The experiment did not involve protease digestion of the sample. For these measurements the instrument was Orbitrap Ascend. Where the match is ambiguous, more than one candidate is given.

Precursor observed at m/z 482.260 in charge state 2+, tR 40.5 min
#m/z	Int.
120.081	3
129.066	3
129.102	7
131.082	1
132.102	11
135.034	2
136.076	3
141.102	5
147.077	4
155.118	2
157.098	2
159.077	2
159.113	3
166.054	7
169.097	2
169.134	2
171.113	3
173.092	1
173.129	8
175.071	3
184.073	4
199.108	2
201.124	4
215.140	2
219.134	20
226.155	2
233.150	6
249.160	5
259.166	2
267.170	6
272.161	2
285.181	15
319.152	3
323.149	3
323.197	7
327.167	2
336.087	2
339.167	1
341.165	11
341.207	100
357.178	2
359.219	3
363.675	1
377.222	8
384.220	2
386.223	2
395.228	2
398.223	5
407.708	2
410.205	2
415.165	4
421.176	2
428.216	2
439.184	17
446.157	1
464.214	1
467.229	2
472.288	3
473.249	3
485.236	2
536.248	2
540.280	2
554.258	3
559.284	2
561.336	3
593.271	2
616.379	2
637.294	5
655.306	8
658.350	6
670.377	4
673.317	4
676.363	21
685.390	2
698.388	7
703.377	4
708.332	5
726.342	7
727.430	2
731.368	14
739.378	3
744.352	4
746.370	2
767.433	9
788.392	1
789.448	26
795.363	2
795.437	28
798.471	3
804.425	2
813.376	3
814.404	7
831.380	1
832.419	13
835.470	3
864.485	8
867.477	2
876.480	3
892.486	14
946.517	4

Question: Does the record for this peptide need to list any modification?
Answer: Nope.

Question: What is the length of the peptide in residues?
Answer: It contains 9 residues.

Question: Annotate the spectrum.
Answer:
789.448	y7
676.363	y6
731.368	b7
832.419	b8
132.102	y1
814.404	b8-H2O
233.150	y2
658.350	y6-H2O
147.077	a2
703.377	a7
175.071	b2
473.249	prec-H2O²⁺
561.336	y5
876.480	y8
386.223	y7-H2O²⁺
215.140	y2-H2O
407.708	b8-H2O²⁺
559.284	b5
395.228	y7²⁺
804.425	a8

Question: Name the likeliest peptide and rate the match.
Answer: SSIDRTATL
P(correct): 99%
Also possible: none found
Looks chimeric with: TPSAAGSTASL, 2+, precursor 481.74. Ions: b2 199.108, y2 219.134, b4 357.178, b5 428.216, b6 485.236, b8 673.317, b9 744.352, b10 831.380